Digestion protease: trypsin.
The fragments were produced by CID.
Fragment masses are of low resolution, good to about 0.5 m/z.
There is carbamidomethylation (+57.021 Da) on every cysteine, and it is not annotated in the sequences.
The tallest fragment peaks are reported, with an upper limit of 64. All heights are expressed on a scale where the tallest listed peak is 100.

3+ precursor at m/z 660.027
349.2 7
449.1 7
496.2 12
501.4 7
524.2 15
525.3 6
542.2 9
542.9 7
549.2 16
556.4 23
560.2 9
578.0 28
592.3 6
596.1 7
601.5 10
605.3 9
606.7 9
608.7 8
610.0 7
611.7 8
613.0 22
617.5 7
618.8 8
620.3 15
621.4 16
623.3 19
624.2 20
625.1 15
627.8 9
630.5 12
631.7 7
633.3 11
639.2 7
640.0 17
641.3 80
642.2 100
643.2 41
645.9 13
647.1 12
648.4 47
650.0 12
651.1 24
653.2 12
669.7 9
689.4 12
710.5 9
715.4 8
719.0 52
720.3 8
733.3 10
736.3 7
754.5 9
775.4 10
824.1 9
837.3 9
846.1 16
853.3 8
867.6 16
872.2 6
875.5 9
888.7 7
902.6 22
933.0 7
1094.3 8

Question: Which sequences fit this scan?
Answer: EDIAIVLISQYIANM(+15.99)IR
Reliability: 99%
Other contenders: none in contention

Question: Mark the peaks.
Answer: 524.2 b5-H2O | 525.3 b5-H2O isotope | 542.2 b5 | 549.2 y4 | 556.4 y9++ | 613.0 y10++ | 620.3 y5 | 623.3 b11++ or b6-H2O | 641.3 b6 | 669.7 y11++ | 715.4 b13++ or y6-H2O | 719.0 y12++ | 733.3 y6 | 736.3 b7-H2O | 754.5 b7 | 775.4 y13++ | 846.1 b15++ | 867.6 b8 or y15++ | 902.6 b16++

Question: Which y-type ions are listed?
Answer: y4, y5, y6, y9, y10, y11, y12 and y13.

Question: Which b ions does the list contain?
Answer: b5, b6, b7, b15 and b16.

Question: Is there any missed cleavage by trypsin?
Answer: No missed sites.

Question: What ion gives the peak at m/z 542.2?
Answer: m/z 542.2 is b5: the first 5 residues (EDIAI), charge 1+.